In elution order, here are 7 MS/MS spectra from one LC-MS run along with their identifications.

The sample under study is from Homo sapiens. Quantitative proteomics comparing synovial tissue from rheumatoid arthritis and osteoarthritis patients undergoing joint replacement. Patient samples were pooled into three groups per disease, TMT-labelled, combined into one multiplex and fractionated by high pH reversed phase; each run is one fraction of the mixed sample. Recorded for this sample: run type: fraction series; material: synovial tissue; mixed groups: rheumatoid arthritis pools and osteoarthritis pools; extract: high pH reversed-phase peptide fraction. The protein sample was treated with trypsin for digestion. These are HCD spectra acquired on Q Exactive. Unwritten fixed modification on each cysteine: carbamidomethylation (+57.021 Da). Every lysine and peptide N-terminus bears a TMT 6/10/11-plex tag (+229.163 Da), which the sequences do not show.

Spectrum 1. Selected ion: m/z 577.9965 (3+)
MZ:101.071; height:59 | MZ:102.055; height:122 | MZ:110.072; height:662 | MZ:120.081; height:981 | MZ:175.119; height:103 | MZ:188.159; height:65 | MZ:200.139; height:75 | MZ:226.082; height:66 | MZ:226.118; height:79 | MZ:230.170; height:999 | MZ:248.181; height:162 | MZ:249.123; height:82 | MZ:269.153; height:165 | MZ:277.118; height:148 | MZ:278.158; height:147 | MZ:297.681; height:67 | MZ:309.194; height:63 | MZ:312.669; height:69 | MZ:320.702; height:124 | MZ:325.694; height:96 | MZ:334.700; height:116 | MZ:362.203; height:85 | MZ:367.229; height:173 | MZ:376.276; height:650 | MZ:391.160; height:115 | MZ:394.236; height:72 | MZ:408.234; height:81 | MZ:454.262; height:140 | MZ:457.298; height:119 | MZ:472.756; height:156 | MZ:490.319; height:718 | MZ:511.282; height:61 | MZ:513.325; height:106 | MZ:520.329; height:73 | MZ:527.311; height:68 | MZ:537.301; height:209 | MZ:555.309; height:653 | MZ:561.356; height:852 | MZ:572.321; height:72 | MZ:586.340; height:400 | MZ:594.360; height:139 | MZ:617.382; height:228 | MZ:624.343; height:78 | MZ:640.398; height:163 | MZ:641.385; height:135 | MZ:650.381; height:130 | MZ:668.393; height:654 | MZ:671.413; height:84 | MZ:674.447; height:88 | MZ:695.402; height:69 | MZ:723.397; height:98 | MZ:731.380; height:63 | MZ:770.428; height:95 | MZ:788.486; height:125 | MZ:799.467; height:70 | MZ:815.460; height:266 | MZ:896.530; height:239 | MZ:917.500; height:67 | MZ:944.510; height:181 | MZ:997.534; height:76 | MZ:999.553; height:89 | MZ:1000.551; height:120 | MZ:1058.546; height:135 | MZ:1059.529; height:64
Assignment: HSTIFENLANK
Reliability: 0.99
Cleavages seen: 10 of 10
Order not shown by the fragments: none
Fragment assignments: 376.276 (y1 +K), 490.319 (y2 +N), 561.356 (y3 +A), 788.486 (y5 +NL), 367.229 (b1 +H), 454.262 (b2 +S), 555.309 (b3 +T), 278.158 (b3^2), 668.393 (b4 +I), 334.700 (b4^2), 815.460 (b5 +F), 408.234 (b5^2), 944.510 (b6 +E), 472.756 (b6^2), 1058.546 (b7 +N), 537.301 (b3-H2O), 269.153 (b3-H2O^2), 650.381 (b4-H2O), 325.694 (b4-H2O^2), 527.311 (a3), 640.398 (a4), 572.321 (precursor-NH3^3), 249.123 (FE-CO internal), 277.118 (FE internal), 391.160 (FEN internal), 102.055 (Imm-E), 110.072 (Imm-H), 120.081 (Imm-F), 230.170 (intact tag)

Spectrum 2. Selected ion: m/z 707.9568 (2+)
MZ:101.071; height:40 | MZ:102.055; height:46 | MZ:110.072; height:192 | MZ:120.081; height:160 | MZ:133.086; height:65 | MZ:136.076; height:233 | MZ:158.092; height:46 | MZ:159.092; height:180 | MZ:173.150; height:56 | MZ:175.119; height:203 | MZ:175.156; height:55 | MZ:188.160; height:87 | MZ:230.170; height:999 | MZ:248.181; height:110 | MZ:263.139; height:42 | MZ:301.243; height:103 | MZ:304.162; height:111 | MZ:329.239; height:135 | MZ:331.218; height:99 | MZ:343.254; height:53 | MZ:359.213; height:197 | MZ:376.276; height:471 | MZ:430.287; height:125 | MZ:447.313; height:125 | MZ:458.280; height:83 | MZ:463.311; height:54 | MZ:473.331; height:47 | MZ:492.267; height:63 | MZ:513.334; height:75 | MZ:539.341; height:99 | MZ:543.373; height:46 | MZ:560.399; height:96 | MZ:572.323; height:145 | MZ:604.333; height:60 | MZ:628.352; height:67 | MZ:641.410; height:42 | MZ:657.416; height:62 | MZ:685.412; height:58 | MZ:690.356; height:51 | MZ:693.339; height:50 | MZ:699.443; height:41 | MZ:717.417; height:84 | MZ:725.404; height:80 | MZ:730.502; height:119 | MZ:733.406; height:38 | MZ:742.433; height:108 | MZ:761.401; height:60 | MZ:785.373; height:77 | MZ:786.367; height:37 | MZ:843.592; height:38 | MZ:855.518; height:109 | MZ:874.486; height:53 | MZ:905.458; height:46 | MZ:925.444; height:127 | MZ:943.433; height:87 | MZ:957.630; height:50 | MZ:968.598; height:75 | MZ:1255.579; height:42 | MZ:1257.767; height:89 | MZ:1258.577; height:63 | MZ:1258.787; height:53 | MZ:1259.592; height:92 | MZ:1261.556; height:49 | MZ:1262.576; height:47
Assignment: EVNLGLLAK
Reliability: 0.99
Cleavages seen: 8 of 8
Order not shown by the fragments: none
Fragment assignments: 376.276 (y1 +K), 447.313 (y2 +A), 560.399 (y3 +L), 730.502 (y5 +GL), 843.592 (y6 +L), 957.630 (y7 +N), 359.213 (b1 +E), 458.280 (b2 +V), 572.323 (b3 +N), 685.412 (b4 +L), 742.433 (b5 +G), 855.518 (b6 +L), 968.598 (b7 +L), 543.373 (y3-NH3), 725.404 (b5-NH3), 331.218 (a1), 430.287 (a2), 657.416 (a4), 699.443 (precursor-NH3^2), 102.055 (Imm-E), 230.170 (intact tag)

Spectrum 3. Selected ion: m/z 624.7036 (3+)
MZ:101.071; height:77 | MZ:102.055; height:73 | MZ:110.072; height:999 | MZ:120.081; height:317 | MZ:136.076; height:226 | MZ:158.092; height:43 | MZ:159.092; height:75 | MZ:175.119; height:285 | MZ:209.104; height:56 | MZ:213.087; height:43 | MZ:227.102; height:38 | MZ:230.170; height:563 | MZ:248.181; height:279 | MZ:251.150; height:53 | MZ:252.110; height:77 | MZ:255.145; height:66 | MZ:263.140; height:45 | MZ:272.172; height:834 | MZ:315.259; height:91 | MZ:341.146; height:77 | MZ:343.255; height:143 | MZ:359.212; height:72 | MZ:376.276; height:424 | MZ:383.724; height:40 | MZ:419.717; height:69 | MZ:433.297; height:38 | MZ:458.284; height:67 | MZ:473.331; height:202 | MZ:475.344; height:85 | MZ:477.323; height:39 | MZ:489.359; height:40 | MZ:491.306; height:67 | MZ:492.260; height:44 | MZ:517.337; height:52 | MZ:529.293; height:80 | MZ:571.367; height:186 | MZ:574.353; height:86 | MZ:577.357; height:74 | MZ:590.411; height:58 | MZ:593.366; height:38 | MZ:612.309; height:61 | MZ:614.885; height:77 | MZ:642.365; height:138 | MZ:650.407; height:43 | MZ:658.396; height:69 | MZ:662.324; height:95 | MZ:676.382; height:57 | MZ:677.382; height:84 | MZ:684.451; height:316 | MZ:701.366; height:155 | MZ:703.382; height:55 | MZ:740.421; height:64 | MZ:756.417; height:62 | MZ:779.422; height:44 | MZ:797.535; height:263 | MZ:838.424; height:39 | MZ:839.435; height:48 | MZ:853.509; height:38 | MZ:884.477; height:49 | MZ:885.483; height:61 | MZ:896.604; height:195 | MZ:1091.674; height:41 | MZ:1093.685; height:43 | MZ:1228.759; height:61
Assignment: EVLLLVHNLPQDPR
Reliability: 0.99
Cleavages seen: 11 of 13
Order not shown by the fragments: P10-D12
Fragment assignments: 175.119 (y1 +R), 272.172 (y2 +P), 612.309 (y5 +PQD), 839.435 (y7 +NL), 359.212 (b1 +E), 458.284 (b2 +V), 571.367 (b3 +L), 684.451 (b4 +L), 797.535 (b5 +L), 896.604 (b6 +V), 517.337 (b7^2 +H), 574.353 (b8^2 +N), 158.092 (y1-NH3), 255.145 (y2-NH3), 642.365 (y11-H2O^2), 213.087 (DP internal), 252.110 (HN internal), 341.146 (PQD internal), 101.071 (Imm-Q), 102.055 (Imm-E), 110.072 (Imm-H), 230.170 (intact tag)

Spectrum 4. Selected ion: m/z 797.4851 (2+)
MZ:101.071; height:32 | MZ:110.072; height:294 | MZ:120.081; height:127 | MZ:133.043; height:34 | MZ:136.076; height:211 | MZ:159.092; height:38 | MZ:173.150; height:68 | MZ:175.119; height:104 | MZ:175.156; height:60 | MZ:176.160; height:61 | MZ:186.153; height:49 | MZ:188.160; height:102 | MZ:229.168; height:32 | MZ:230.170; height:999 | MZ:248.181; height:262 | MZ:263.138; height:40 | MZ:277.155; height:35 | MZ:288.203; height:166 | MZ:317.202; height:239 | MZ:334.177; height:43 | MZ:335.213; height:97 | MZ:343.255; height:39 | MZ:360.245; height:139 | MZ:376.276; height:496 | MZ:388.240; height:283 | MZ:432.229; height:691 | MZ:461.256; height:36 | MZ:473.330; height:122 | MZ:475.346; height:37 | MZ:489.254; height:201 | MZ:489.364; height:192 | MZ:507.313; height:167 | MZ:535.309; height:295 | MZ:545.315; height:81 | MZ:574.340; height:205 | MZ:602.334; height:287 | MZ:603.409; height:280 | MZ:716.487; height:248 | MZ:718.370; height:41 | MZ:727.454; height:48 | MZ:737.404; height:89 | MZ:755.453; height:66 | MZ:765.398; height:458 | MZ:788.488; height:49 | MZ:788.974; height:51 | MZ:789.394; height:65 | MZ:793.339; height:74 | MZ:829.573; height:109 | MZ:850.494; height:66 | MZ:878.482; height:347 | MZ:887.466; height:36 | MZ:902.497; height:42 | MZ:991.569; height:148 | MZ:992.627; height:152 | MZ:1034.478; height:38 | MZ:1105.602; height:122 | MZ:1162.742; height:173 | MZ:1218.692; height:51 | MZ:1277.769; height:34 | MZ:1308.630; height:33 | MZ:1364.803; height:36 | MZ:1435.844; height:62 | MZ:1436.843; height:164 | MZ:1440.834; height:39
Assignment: SDGIYIINLK
Reliability: 0.99
Cleavages seen: 9 of 9
Order not shown by the fragments: none
Fragment assignments: 376.276 (y1 +K), 489.364 (y2 +L), 603.409 (y3 +N), 716.487 (y4 +I), 829.573 (y5 +I), 992.627 (y6 +Y), 1162.742 (y8 +GI), 1277.769 (y9 +D), 317.202 (b1 +S), 432.229 (b2 +D), 489.254 (b3 +G), 602.334 (b4 +I), 765.398 (b5 +Y), 878.482 (b6 +I), 991.569 (b7 +I), 1105.602 (b8 +N), 1218.692 (b9 +L), 461.256 (a3), 574.340 (a4), 737.404 (a5), 788.974 (precursor-NH3^2), 277.155 (IY internal), 334.177 (GIY internal), 136.076 (Imm-Y), 230.170 (intact tag)

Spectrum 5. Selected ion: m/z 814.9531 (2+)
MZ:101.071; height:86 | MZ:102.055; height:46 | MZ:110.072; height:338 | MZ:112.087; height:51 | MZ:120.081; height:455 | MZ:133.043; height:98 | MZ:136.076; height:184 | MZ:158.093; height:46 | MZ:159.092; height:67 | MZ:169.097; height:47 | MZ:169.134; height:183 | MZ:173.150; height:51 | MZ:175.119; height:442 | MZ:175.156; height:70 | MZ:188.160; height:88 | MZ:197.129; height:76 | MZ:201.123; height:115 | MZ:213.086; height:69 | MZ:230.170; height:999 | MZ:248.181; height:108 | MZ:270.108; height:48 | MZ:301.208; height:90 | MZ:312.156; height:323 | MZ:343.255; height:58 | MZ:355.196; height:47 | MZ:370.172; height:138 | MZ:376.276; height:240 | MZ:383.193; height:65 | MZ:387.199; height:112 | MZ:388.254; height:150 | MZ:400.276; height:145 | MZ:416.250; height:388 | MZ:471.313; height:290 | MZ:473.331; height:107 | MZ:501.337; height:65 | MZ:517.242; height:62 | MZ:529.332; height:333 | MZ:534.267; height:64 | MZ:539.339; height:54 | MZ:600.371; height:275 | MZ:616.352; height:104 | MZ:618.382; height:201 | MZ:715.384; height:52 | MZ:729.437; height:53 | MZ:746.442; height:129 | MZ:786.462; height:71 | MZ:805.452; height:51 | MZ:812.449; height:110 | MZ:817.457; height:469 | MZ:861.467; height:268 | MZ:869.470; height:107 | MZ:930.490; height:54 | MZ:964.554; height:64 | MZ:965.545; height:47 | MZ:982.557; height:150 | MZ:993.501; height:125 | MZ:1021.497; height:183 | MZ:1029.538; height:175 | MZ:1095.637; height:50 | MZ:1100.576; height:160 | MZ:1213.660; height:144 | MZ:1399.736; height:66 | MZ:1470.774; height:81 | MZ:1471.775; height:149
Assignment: WLAPDGLIFPDR
Reliability: 0.99
Cleavages seen: 9 of 11
Order not shown by the fragments: P4-D5, P10-D11
Fragment assignments: 175.119 (y1 +R), 387.199 (y3 +PD), 534.267 (y4 +F), 817.457 (y7 +GLI), 1029.538 (y9 +PD), 1100.576 (y10 +A), 1213.660 (y11 +L), 416.250 (b1 +W), 529.332 (b2 +L), 600.371 (b3 +A), 812.449 (b5 +PD), 869.470 (b6 +G), 982.557 (b7 +L), 1095.637 (b8 +I), 158.093 (y1-NH3), 370.172 (y3-NH3), 517.242 (y4-NH3), 964.554 (b7-H2O), 388.254 (a1), 501.337 (a2), 169.097 (AP internal), 213.086 (PD internal), 270.108 (PDG internal), 383.193 (PDGL internal), 112.087 (Imm-R-NH3), 120.081 (Imm-F), 159.092 (Imm-W), 230.170 (intact tag)

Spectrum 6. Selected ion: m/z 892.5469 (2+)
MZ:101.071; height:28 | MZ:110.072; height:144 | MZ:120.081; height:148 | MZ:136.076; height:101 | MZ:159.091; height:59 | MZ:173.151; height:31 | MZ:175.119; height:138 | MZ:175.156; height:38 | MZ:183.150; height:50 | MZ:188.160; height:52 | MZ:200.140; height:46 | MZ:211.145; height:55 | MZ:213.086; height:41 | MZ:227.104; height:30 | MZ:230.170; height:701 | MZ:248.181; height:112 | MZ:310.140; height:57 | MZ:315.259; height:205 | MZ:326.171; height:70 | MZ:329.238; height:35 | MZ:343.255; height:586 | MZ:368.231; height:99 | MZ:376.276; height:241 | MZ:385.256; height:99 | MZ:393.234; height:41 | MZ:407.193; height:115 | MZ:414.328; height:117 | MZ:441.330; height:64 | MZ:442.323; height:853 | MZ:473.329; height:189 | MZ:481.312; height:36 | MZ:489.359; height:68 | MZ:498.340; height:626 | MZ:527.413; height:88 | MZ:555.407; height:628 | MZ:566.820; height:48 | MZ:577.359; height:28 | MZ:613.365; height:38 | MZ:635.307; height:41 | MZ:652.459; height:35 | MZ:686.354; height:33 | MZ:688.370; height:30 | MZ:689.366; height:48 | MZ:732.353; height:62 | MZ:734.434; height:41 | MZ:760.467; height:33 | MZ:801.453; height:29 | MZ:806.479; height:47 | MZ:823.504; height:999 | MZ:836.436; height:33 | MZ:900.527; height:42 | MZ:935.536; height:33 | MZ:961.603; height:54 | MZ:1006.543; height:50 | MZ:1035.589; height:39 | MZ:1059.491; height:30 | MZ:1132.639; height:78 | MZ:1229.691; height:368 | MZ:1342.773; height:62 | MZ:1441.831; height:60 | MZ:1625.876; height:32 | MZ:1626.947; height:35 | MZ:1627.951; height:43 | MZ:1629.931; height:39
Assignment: LVLPPPDPLDLPLR
Reliability: 0.99
Cleavages seen: 10 of 13
Order not shown by the fragments: P6-D7, P8-L9, P12-L13
Fragment assignments: 175.119 (y1 +R), 385.256 (y3 +PL), 498.340 (y4 +L), 613.365 (y5 +D), 823.504 (y7 +PL), 1035.589 (y9 +PD), 1132.639 (y10 +P), 566.820 (y10^2), 1229.691 (y11 +P), 1342.773 (y12 +L), 1441.831 (y13 +V), 343.255 (b1 +L), 442.323 (b2 +V), 555.407 (b3 +L), 652.459 (b4 +P), 368.231 (y3-NH3), 481.312 (y4-NH3), 806.479 (y7-NH3), 315.259 (a1), 414.328 (a2), 527.413 (a3), 183.150 (LP-CO internal), 211.145 (LP internal), 213.086 (PD internal), 310.140 (PPD internal), 326.171 (DPL internal), 407.193 (PPPD internal), 635.307 (PPDPLD internal), 230.170 (intact tag)

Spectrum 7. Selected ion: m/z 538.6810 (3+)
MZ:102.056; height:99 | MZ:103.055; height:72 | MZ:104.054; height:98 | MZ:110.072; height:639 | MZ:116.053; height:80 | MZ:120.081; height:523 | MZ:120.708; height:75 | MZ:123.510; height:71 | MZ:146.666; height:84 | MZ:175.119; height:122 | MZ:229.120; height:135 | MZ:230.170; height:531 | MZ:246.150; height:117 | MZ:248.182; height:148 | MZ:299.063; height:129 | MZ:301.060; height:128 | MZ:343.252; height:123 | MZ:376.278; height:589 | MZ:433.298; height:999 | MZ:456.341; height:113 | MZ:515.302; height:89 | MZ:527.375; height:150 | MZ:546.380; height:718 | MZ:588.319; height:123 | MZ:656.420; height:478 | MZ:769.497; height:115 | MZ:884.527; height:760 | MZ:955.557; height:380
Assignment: LLAELDAIIGK
Reliability: 0.99
Cleavages seen: 10 of 10
Order not shown by the fragments: none
Fragment assignments: 376.278 (y1 +K), 433.298 (y2 +G), 546.380 (y3 +I), 343.252 (b1 +L), 456.341 (b2 +L), 527.375 (b3 +A), 656.420 (b4 +E), 769.497 (b5 +L), 884.527 (b6 +D), 955.557 (b7 +A), 229.120 (LD internal), 102.056 (Imm-E), 230.170 (intact tag)